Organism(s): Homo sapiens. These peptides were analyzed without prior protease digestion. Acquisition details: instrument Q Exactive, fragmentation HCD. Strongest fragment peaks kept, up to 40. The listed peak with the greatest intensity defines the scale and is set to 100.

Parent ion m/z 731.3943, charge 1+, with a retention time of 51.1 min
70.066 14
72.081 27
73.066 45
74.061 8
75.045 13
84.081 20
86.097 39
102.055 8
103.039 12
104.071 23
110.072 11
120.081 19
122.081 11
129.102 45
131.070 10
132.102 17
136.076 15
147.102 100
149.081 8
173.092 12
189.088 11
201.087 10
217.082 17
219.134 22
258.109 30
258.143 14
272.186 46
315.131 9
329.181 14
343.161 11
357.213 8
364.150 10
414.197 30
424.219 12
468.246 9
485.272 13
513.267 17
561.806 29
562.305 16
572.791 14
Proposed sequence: ADAVGVTV [more likely than not]; or DAGLGVSI [less likely]
Identified fragments under the best match: 258.109 b3+ | 414.197 b5+ | 72.081 V immonium | 219.134 y2+ | 513.267 b6+ | 485.272 a6+ | 74.061 T immonium | 357.213 y4-H2O+